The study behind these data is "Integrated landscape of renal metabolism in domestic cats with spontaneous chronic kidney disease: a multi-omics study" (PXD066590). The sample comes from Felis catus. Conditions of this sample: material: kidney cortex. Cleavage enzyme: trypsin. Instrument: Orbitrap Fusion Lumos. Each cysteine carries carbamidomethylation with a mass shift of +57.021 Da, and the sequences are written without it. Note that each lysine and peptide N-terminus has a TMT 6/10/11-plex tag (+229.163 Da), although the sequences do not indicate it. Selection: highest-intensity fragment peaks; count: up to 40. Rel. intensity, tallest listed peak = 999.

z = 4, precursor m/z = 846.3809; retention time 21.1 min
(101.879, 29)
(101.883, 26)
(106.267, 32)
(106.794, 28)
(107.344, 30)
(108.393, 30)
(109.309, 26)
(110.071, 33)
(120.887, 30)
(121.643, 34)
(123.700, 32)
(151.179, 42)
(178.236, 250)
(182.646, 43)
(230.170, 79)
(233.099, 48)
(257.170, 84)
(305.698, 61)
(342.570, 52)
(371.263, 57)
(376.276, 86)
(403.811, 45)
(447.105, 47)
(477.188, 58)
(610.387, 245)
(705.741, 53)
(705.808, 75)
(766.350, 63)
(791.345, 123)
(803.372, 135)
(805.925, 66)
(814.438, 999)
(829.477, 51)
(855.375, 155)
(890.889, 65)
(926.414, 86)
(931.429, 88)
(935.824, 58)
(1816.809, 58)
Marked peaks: 376.276 y1+ +K, 257.170 y2++ +H, 610.387 y3+ +P, 305.698 y3++, 766.350 y13++, 803.372 b6+, 931.429 b7+ +Q, 705.808 b14++, 791.345 b17++ +GGG, 855.375 b19++ +AG, 890.889 b20++ +A, 926.414 b21++ +A, 110.071 Imm-H, 230.170 whole tag
Interpretation: TDNAGDQHGGGGGGGGGAGAAGGGGGENYDDPHK, probable
Chemical formula: C130[13C]8H206N44[15N]2O54
Monoisotopic mass: 3381.4997 Da
Precursor error: -1.5 ppm
Share of listed intensity explained: 38%
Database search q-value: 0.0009
From protein: RRM domain-containing protein (HNRNPL, A0ABI8AAC1)
Organism: Felis catus
Observed mass: 3381.494 Da